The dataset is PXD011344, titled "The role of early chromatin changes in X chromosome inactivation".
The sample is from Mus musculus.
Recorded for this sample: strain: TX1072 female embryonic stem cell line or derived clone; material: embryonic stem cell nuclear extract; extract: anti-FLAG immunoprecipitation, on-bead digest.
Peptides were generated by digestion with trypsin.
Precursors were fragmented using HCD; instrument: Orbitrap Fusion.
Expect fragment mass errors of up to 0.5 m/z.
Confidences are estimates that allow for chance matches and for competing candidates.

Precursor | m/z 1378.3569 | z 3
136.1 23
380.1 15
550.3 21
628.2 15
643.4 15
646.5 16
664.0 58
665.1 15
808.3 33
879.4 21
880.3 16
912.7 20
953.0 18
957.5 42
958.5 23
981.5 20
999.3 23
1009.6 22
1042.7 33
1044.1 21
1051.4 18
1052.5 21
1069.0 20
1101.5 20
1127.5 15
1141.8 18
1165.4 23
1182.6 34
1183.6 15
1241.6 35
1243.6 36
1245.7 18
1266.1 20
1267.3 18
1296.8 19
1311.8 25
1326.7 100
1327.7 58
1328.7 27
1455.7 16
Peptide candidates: {"EIPGTLQDGQSDPTVASQQLADLSILEPQGSPSGAEQQIK": "toss-up, 60%"}
Fragment annotation: 957.5 (y(9)), 1101.5 (y(11) +GS), 1326.7 (y(13) +PQ), 664.0 (y(13)²⁺), 1455.7 (y(14) +E), 999.3 (y(19)²⁺), 1241.6 (b(12)), 1069.0 (b(21)²⁺), 1182.6 (b(23)²⁺ +DL), 958.5 (y(9) M+1), 1327.7 (y(13) M+1)